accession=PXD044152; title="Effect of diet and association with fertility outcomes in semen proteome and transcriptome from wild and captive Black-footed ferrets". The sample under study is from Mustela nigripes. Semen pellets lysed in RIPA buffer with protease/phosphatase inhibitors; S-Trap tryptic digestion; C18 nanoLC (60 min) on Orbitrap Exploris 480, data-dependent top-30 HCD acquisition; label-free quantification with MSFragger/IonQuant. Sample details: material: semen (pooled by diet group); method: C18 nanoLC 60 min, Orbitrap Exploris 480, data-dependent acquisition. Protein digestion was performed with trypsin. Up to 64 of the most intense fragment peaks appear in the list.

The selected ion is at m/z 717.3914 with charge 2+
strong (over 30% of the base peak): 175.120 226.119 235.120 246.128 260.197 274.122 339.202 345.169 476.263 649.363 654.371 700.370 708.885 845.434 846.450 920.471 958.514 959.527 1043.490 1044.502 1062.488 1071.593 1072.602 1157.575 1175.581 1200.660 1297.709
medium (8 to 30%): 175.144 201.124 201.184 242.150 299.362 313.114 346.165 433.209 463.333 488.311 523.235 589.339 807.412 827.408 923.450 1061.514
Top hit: HPQILNNEDILK [very high]
PTMs: none; Molecular formula: C63H104N18O20; Theoretical neutral mass: 1432.7674 Da; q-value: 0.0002; Neutral mass: 1432.768 Da; Stretches of unproven order: H1-P2, N6-E8, L11-K12
Ion assignments:
ion	m/z
b2	235.120
y2	260.197
int. PQI	339.202
b3-H2O	345.169
b4	476.263
y4	488.311
b5	589.339
p-NH3^2	708.885
y7	845.434
y8	958.514
b9-H2O	1043.490
b9	1061.514
y9	1071.593
b10-NH3	1157.575